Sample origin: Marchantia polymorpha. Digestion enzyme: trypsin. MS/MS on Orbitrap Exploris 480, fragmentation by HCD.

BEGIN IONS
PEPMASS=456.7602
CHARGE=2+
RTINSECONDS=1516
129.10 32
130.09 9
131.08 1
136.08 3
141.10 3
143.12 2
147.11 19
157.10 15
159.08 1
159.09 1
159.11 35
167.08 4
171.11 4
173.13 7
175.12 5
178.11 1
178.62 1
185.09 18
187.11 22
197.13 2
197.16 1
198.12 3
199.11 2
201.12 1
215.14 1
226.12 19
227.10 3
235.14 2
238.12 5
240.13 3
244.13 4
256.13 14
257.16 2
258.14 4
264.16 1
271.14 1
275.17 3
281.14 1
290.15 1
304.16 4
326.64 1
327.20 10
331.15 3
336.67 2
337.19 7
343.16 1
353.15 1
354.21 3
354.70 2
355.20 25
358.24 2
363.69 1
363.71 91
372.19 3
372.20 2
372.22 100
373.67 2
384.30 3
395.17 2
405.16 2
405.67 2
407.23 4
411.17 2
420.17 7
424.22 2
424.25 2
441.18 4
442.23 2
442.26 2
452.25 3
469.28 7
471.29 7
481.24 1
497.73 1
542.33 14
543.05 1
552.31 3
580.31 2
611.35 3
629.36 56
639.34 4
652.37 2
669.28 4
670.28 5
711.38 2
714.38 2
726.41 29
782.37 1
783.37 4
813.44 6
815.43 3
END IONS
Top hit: VSPSAVPQK
Match confidence: 99%
Mods: none
Precursor error: -2.0 ppm
Backbone bonds with an ion: 8 of 8
Neutral mass: 911.506 Da
Stretches of unproven order: none
What each peak is: {"y3": 372.22, "y7++": 363.71, "y6": 629.36, "a2": 159.11, "y1-H2O": 129.10, "y7": 726.41, "y3-NH3": 355.20, "b2": 187.11, "internal-PQ": 226.12, "y1": 147.11, "internal-SP": 185.09, "internal-SP-CO": 157.10, "y5": 542.33, "internal-PSA": 256.13, "y1-NH3": 130.09, "y4": 471.29, "y8": 813.44, "internal-PSA-H2O": 238.12, "y8++": 407.23, "internal-AV": 171.11, "y2-NH3": 258.14, "internal-SP-H2O": 167.08, "y3-H2O": 354.21, "internal-PSAVP": 452.25, "y6-H2O": 611.35, "y2": 275.17, "internal-PQ-CO": 198.12, "internal-PSAVPQ": 580.31, "internal-AV-CO": 143.12, "y2-H2O": 257.16, "y7-H2O++": 354.70, "internal-VP": 197.13, "b5": 442.23, "b5-H2O": 424.22, "internal-SA": 159.08, "internal-SPSA": 343.16, "internal-SA-CO": 131.08}